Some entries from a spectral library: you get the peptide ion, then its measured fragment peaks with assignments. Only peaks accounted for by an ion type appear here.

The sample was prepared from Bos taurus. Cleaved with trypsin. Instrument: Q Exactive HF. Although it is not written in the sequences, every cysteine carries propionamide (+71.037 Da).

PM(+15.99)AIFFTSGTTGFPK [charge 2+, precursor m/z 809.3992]
120.081 751 immonium F
129.102 992 y1-H2O
130.086 258 y1-NH3
147.113 465 y1
159.077 218 int(GT)
181.098 291 b2-CH4SO
226.155 244 y2-H2O
244.165 999 y2
245.095 841 b2
252.136 192 b3-CH4SO
316.132 770 b3
401.220 400 a4
429.217 390 b4
794.396 254 y8
895.446 240 y9
1042.510 312 y10
1189.580 661 y11
1373.706 303 y13
Est. probability: 0.98

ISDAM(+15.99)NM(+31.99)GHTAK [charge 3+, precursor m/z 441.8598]
110.071 145 immonium H
129.102 999 y1-H2O
130.086 312 y1-NH3
147.113 681 y1
173.129 292 a2
201.123 218 b2
218.150 298 y2
274.106 94 int(SDA)
319.196 123 y3
469.196 130 y8²⁺
472.717 111 y9-CH4SO²⁺
504.713 242 y9²⁺
513.274 128 y5
562.230 104 y10²⁺
605.744 211 y11²⁺
676.304 90 y6
790.351 124 y7
Est. probability: 0.90